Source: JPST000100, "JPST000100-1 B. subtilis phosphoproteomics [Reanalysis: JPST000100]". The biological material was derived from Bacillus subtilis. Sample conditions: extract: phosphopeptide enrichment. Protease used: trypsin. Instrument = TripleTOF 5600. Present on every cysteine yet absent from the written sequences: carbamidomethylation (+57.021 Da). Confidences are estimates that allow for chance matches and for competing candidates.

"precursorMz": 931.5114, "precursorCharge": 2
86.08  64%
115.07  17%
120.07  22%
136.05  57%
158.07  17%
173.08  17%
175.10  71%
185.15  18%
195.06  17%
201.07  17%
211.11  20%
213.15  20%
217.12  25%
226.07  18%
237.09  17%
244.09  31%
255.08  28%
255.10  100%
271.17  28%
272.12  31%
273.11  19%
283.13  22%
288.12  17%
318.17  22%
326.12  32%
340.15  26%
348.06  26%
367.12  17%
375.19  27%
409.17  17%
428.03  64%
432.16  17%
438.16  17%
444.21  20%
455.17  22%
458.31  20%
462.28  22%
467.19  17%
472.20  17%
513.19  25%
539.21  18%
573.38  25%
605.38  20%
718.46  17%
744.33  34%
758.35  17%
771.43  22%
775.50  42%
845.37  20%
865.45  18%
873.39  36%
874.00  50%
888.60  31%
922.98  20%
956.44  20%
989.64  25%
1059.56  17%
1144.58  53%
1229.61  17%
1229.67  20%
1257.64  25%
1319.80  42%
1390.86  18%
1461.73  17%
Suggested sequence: DRAEASNETIGLFGLLR (90%)
Calculated mass: 1860.9694 Da
Error: +20.9 ppm
Explained intensity: 8%
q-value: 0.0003
Source protein: Uncharacterized protein YjlC (yjlC, O34633)
Location: 96-112
Species: Bacillus subtilis
Explained peaks:
  458.31 y4
  605.38 y5
  718.46 y6
  744.33 b7
  873.39 b8
  922.98 p-17^2+